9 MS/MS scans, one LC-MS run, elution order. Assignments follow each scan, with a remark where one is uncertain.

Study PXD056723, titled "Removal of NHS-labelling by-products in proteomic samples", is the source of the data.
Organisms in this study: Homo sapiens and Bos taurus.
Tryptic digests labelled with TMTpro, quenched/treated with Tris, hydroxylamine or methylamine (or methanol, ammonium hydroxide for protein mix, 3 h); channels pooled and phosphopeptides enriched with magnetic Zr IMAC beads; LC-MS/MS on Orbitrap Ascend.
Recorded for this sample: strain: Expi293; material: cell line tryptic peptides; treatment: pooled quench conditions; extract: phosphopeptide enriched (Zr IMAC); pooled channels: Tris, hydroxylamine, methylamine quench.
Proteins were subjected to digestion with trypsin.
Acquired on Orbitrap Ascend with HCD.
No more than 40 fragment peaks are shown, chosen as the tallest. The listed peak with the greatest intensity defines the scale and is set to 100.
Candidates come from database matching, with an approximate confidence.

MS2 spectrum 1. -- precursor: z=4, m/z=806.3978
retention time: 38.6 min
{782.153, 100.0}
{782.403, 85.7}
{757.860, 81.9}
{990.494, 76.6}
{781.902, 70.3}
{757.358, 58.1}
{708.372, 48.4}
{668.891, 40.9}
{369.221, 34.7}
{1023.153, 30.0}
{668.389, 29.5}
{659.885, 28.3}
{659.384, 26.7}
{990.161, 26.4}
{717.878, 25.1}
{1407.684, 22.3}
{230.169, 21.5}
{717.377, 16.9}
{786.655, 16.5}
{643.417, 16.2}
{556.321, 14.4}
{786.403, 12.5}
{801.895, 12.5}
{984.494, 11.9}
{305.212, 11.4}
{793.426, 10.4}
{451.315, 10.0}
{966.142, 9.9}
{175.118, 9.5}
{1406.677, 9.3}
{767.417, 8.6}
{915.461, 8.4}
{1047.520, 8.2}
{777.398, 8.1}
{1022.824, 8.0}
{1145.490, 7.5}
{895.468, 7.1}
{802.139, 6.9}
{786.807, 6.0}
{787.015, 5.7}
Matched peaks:
305.212,tag ion
451.315,y1+
556.321,b4++
781.902,prec-H3PO4++++
782.153,prec-H3PO4++++ isotope
782.403,prec-H3PO4++++ 2nd isotope
793.426,y8++
801.895,prec-H2O++++
802.139,prec-NH3++++
895.468,y5+
915.461,y10++
Interpretation: (+304.21)-QK(+304.21)MDS(+79.97)DEDEK(+304.21)EGEEEK(+304.21) - 90%
Matched intensity: 32%; Cleavages seen: 5 of 15; Protein: Protein IWS1 homolog (IWS1, Q96ST2)

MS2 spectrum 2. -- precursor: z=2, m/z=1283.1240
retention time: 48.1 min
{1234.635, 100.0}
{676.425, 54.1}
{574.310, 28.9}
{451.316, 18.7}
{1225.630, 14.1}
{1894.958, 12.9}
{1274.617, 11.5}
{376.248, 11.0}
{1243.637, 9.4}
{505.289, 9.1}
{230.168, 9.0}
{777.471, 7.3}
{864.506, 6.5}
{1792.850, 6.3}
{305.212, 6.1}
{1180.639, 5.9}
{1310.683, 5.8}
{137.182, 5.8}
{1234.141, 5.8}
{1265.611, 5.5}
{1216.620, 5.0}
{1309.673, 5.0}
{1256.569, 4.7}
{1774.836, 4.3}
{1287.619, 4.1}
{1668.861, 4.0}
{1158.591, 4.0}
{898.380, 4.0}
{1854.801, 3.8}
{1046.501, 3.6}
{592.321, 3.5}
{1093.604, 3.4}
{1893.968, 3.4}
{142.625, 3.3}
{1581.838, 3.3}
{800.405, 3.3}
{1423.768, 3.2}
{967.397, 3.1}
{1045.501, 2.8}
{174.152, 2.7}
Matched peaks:
305.212,tag ion
376.248,b1+
451.316,y1+
505.289,b2+
574.310,b3-H3PO4+
676.425,y3+
777.471,y4+
800.405,b5-H3PO4+
864.506,y5+
898.380,b5+
967.397,b6-H2O+
1045.501,b8-H3PO4+
1046.501,b8-H3PO4+ isotope
1093.604,y7+
1158.591,b9-H3PO4+
1180.639,y8+
1234.141,prec-H3PO4++
1256.569,b9+
1274.617,prec-NH3++
1287.619,b10-H3PO4+
1309.673,y9+
1310.683,y9+ isotope
1893.968,y15+
Interpretation: (+304.21)-AES(+79.97)PESSAIESTQSTPQK(+304.21) - 99%
Matched intensity: 52%; Cleavages seen: 11 of 17; Protein: Sister chromatid cohesion protein PDS5 homolog B (PDS5B, Q9NTI5)

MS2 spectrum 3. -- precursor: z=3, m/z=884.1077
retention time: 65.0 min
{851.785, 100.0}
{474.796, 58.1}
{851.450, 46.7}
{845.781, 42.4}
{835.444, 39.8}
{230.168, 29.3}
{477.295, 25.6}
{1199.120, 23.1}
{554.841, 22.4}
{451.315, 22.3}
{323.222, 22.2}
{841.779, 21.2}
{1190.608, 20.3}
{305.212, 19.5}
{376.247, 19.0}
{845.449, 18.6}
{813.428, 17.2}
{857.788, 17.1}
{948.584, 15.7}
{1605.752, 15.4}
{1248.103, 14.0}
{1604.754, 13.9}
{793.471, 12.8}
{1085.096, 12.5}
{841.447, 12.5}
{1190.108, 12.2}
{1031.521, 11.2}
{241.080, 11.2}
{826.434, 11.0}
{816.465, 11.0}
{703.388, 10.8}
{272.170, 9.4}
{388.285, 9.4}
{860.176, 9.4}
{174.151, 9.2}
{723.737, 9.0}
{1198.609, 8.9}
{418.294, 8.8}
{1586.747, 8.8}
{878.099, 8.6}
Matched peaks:
305.212,tag ion
376.247,b1+
451.315,y1+
474.796,y5++
477.295,b2+
703.388,b4+
816.465,b5+
851.450,prec-H3PO4+++
851.785,prec-H3PO4+++ isotope
878.099,prec-H2O+++
948.584,y5+
1586.747,y11-NH3+
1604.754,b14-H3PO4+
1605.752,b14-H3PO4+ isotope
Interpretation: (+304.21)-ATPELGSSENSASS(+79.97)PPRFK(+304.21) - 60% / (+304.21)-ATPELGS(+79.97)SENSASSPPRFK(+304.21) - 15% / (+304.21)-ATPELGSS(+79.97)ENSASSPPRFK(+304.21) - 10%
Positional isomers that this scan does not fully resolve.

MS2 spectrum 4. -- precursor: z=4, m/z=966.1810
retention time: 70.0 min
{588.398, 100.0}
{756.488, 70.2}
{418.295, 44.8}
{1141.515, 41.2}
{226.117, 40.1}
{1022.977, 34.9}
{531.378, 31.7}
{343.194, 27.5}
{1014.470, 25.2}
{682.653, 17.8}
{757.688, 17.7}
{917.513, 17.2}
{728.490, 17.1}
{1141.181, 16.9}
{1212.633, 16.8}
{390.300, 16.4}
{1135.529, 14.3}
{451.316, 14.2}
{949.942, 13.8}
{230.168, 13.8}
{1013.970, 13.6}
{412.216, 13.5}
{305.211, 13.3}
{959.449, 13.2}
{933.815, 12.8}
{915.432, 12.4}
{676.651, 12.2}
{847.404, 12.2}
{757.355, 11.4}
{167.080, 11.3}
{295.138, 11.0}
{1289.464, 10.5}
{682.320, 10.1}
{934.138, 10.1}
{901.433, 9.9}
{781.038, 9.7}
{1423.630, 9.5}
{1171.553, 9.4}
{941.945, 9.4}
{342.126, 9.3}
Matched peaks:
226.117,internal-QP
305.211,tag ion
342.126,internal-PED
343.194,y3+
390.300,a1+
412.216,y4-H3PO4+
418.295,b1+
531.378,b2+
588.398,b3+
682.320,b17+++
682.653,b17+++ isotope
728.490,a5+
756.488,b5+
757.355,b19+++
757.688,b19+++ isotope
781.038,b20+++
915.432,b15++
949.942,b16-H2O++
1013.970,b17-H2O++
1014.470,b17-NH3++
1022.977,b17++
1135.529,b19++
1212.633,b9+
1423.630,y13-H3PO4+
Interpretation: (+304.21)-LLGPAPEDDGGHNDHSQPQASQDQDSHTLS(+79.97)PQV - 80%

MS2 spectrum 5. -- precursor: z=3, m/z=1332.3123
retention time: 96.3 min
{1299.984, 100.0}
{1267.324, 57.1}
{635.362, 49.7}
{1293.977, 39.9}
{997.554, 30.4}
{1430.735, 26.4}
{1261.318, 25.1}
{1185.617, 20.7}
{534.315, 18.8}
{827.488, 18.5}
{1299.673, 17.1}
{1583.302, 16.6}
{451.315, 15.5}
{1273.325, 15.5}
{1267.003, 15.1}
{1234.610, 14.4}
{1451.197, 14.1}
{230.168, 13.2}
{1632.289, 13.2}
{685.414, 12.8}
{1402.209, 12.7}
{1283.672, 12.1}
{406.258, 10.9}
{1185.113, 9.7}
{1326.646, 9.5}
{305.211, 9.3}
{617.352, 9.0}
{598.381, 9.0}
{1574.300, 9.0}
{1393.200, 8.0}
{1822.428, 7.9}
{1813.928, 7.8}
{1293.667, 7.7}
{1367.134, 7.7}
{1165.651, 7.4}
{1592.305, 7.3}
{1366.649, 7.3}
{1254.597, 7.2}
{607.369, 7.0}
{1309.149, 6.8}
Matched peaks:
305.211,tag ion
406.258,b1+
451.315,y1+
534.315,b2+
598.381,y2+
607.369,a3+
617.352,b3-H2O+
635.362,b3+
685.414,y3+
827.488,y5+
997.554,b7-H3PO4+
1165.651,b9-H3PO4+
1234.610,y8+
1366.649,y21++
1430.735,y10+
Interpretation: (+304.21)-TQTPPVS(+79.97)PAPQPTEERLPSS(+79.97)PVYEDAASFK(+304.21) - 75% / (+304.21)-TQTPPVS(+79.97)PAPQPTEERLPS(+79.97)SPVYEDAASFK(+304.21) - 10%
Positional isomers that this scan does not fully resolve.
Protein: Src substrate cortactin (CTTN, Q14247)

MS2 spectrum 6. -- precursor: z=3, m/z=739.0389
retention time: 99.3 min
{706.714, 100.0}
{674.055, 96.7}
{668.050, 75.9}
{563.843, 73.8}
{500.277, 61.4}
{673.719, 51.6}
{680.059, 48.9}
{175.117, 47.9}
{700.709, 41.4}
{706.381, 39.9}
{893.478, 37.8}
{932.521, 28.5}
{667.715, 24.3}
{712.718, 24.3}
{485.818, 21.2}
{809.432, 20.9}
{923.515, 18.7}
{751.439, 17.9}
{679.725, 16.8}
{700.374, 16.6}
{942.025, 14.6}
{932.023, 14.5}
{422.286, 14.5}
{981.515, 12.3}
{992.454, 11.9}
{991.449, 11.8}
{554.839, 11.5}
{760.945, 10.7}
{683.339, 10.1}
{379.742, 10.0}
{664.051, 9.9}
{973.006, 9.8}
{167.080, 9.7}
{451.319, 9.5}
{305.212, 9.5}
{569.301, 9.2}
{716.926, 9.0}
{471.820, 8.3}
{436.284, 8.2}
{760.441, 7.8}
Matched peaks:
175.117,y1+
305.212,tag ion
379.742,b4++
436.284,b5++
485.818,b6++
500.277,y4+
563.843,b8-H3PO4++
569.301,y5-H3PO4+
683.339,y6-H3PO4+
706.381,prec-H3PO4+++
809.432,b12-H3PO4++
893.478,y8-H3PO4+
991.449,y8+
992.454,y8+ isotope
Interpretation: (+304.21)-RIPSIVSS(+79.97)PLNS(+79.97)PLDR - 85% / (+304.21)-RIPSIVS(+79.97)SPLNS(+79.97)PLDR - 15%
Positional isomers that this scan does not fully resolve.
Matched intensity: 35%; Cleavages seen: 6 of 15; Protein: Nuclear pore complex protein Nup153 (NUP153, P49790)

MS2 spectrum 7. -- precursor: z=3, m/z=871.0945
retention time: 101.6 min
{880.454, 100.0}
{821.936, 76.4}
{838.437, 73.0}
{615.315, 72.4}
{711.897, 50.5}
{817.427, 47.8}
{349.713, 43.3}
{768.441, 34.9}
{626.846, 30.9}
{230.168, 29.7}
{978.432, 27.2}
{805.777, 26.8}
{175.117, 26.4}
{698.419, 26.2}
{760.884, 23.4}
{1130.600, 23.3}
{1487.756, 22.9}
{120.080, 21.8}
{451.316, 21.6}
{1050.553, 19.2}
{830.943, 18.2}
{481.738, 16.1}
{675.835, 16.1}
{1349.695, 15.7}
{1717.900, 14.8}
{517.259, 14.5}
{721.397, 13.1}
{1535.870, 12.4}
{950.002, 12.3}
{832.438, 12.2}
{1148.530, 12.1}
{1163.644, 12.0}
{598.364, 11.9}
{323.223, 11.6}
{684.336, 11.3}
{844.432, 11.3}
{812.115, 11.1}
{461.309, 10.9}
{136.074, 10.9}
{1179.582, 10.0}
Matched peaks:
175.117,y1+
349.713,b4-H3PO4++
461.309,b1+
481.738,b6-H2O++
517.259,b7-H2O++
615.315,y6+
626.846,b10-H3PO4++
675.835,b10++
684.336,y7-H3PO4+
698.419,b4-H3PO4+
711.897,b12-H3PO4++
760.884,b12++
768.441,b13-H3PO4++
817.427,b13++
838.437,prec-H3PO4+++
880.454,y9-H3PO4+
950.002,b16-H3PO4++
978.432,y9+
1050.553,y11-H3PO4+
1148.530,y11+
1163.644,y12-H3PO4+
1349.695,y14-H3PO4+
1535.870,b13-H3PO4+
1717.900,y18-H3PO4+
Interpretation: (+304.21)-RPAS(+79.97)PSALGELGLPVS(+79.97)PGSAQR - 90%
Matched intensity: 69%; Cleavages seen: 7 of 21; Protein: Undifferentiated embryonic cell transcription factor 1 (UTF1, Q5T230)

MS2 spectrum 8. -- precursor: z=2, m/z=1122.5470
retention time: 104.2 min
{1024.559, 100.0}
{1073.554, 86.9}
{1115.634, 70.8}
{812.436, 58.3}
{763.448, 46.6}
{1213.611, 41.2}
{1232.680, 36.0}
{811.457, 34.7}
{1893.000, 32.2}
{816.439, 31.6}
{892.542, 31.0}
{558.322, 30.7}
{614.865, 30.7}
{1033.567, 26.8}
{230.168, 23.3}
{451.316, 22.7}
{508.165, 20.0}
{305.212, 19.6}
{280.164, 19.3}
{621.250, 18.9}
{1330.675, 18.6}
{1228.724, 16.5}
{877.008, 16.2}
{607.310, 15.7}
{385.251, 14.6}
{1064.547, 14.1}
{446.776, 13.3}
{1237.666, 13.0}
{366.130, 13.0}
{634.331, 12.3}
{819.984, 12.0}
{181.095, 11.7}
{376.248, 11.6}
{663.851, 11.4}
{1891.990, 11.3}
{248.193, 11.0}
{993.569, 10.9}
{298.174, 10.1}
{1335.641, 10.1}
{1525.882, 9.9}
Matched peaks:
280.164,internal-PSL-H2O
298.174,internal-PSL
305.212,tag ion
376.248,b1+
385.251,y3+
634.331,b3+
811.457,y7+
816.439,b5-H3PO4+
993.569,y9-H3PO4+
1073.554,prec-H3PO4++
1232.680,y12-H3PO4+
1330.675,y12+
1335.641,b10-H3PO4+
Interpretation: (+304.21)-AEELS(+79.97)PAALS(+79.97)PSLEPIR - 90%
Matched intensity: 30%; Cleavages seen: 5 of 16; Protein: Rho guanine nucleotide exchange factor 5 (ARHGEF5, Q12774)

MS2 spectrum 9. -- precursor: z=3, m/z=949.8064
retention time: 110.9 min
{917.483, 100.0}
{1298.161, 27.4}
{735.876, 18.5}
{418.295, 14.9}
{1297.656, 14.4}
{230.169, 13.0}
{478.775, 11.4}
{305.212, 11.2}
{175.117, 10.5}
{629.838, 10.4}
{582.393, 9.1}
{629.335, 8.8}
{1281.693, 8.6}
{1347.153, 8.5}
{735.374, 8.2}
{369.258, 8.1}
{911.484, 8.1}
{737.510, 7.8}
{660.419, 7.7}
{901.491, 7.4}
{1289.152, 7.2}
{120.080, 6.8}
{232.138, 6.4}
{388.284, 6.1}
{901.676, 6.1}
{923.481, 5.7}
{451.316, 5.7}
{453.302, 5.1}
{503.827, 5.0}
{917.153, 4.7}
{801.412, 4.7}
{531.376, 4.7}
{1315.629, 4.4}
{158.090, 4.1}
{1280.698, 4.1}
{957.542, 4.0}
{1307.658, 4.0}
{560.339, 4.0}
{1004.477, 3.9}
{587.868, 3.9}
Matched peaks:
158.090,y1-NH3+
175.117,y1+
232.138,y2+
305.212,tag ion
418.295,b1+
478.775,y5++
531.376,b2+
629.335,y8++
629.838,y8++ isotope
660.419,b3+
735.374,y10++
917.153,prec-H3PO4+++
1280.698,b9-H3PO4+
Interpretation: (+304.21)-LLELTSSYS(+79.97)PDVSDYK(+304.21)EGR - 50% / (+304.21)-LLELTS(+79.97)SYSPDVSDYK(+304.21)EGR - 15% / (+304.21)-LLELTSS(+79.97)YSPDVSDYK(+304.21)EGR - 10% / (+304.21)-LLELT(+79.97)SSYSPDVSDYK(+304.21)EGR - 10%
Positional isomers that this scan does not fully resolve.
Protein: Coilin (COIL, P38432)